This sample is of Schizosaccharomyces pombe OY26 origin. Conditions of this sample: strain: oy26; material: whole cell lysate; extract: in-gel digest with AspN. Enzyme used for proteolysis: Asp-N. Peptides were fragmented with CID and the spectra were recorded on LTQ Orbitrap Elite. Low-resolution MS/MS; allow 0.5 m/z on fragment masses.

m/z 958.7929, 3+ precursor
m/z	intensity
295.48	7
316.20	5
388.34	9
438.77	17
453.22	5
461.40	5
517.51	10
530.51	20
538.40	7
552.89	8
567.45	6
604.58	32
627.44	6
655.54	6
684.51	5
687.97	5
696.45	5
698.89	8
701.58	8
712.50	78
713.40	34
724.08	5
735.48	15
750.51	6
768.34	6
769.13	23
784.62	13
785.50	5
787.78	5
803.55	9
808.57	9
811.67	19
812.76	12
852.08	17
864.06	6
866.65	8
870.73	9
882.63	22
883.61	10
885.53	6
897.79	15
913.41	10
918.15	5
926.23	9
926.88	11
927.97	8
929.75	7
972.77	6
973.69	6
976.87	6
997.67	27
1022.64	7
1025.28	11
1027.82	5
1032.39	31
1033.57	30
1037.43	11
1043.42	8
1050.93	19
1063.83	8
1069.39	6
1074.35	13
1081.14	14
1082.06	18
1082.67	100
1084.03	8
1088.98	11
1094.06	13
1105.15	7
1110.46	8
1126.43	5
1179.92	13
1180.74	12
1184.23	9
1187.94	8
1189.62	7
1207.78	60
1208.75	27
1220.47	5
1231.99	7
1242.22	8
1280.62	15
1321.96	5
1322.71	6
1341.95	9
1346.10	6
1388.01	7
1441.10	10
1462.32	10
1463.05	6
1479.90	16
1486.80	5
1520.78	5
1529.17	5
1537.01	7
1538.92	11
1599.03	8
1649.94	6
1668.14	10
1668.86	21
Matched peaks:
- y2, 316.20
- y11^2, 604.58
- y6, 712.50
- y6 iso1, 713.40
- b15^2, 769.13
- y7, 811.67
- y7 iso1, 812.76
- y8, 882.63
- y8 iso1, 883.61
- b20^2, 1032.39
- y19^2, 1037.43
- b21^2, 1082.06
- y11, 1207.78
- y11 iso1, 1208.75
- b25^2, 1280.62
- b14, 1479.90
- b15, 1537.01
- b16-H2O, 1649.94
Peptide call: DATAQMAILQFMSAGMPEVAVPVTVHC(cam) (90%)
Formula: C124H200N32O38S4
Calculated monoisotopic mass: 2873.3584 Da
Precursor mass error: -0.5 ppm
Protein's organism: Schizosaccharomyces pombe
Order not shown by the fragments: D1-I8, L9-A14, P17-V19, P22-V25, H26-C27